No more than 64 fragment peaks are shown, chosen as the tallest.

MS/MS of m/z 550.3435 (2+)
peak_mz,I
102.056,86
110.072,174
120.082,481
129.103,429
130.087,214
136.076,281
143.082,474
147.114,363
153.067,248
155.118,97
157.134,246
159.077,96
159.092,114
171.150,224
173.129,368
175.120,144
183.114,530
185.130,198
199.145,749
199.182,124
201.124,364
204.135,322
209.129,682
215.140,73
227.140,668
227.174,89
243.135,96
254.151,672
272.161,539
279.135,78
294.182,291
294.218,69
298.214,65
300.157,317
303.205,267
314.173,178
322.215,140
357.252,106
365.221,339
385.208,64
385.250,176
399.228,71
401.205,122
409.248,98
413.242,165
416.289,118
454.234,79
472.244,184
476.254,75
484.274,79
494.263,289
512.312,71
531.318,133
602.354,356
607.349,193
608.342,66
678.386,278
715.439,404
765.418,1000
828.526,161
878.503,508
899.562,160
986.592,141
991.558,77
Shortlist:
  LSALLADIVGK | 0.99
Elemental formula: C50H90N12O15
Share of listed intensity explained: 40%
Bond coverage: 10 of 10
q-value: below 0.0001
Protein match: Tyrosine--tRNA ligase (CAALFM_C601050WA, Q59WU2)
Organism: Candida albicans
Precursor neutral mass: 1098.672 Da
Matched peaks: 147.114 y1, 204.135 y2, 303.205 y3, 416.289 y4, 531.318 y5, 602.354 y6, 715.439 y7, 828.526 y8, 899.562 y9, 986.592 y10, 201.124 b2, 272.161 b3, 385.250 b4, 129.103 y1-H2O, 130.087 y1-NH3, 183.114 b2-H2O, 254.151 b3-H2O, 173.129 a2, 357.252 a4, 298.214 int ALL, 300.157 int LAD, 385.208 int DIVG, 399.228 int ADIV, 413.242 int LLAD

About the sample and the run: The sample was obtained from Candida albicans. Isolated mitochondria; filter-aided sample preparation with trypsin digestion on 30 kDa spin filters; LC-MS/MS on an LTQ Orbitrap Elite. The sample: material: isolated mitochondria; extract: FASP trypsin digest. The proteins were cleaved with trypsin. Acquisition: HCD on LTQ Orbitrap Elite.